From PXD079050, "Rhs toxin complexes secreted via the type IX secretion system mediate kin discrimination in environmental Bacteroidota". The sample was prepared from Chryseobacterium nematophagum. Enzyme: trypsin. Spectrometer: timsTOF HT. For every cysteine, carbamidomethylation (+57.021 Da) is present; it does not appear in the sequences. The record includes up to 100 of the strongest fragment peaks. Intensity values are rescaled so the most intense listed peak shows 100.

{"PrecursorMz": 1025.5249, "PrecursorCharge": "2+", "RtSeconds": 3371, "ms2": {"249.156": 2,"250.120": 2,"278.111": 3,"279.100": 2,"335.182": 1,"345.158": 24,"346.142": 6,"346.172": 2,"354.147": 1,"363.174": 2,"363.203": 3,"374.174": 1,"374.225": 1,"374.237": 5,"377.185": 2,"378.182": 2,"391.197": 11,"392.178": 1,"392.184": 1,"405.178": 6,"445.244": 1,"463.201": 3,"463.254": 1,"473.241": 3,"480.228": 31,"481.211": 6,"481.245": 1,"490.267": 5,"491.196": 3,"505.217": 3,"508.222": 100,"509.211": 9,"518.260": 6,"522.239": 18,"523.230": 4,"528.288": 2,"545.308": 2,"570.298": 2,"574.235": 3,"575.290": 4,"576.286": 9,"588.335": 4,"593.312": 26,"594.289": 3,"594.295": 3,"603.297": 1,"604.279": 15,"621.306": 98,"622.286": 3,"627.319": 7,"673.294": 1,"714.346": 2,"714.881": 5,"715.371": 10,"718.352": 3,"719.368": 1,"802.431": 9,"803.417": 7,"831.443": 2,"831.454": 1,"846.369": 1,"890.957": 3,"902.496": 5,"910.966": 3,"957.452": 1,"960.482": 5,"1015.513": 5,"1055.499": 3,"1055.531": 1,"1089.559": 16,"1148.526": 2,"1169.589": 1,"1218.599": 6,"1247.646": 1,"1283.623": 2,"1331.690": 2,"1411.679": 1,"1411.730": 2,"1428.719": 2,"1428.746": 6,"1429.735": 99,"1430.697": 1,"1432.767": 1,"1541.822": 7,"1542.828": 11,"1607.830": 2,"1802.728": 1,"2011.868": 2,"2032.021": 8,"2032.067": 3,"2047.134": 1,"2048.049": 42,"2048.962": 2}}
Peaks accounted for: {"374.24": "y3 +LNK", "588.34": "y5 +N[Deamidated]V", "803.42": "y7 +SQ", "902.50": "y8 +V", "1429.74": "y13", "715.37": "y13++", "1542.83": "y14 +I", "345.16": "b3 +MVN", "508.22": "b4 +Y", "621.31": "b5 +I", "718.35": "b6 +P", "831.44": "b7 +I", "960.48": "b8 +E", "1015.51": "y9-H2O", "1411.73": "y13-H2O", "491.20": "b4-NH3", "603.30": "b5-H2O", "604.28": "b5-NH3", "480.23": "a4", "593.31": "a5", "250.12": "int(NY-CO)", "278.11": "int(NY)", "391.20": "int(NYI)", "490.27": "int(VNYI)", "627.32": "int(PIEGMV)"}
Assignment: MVNYIPIEGMVSQN[Deamidated]VLNK
Certainty: medium
Lower-ranked matches: MVNYIPIEGMVSQ[Deamidated]NVLNK - very low
Measured neutral mass: 2049.035 Da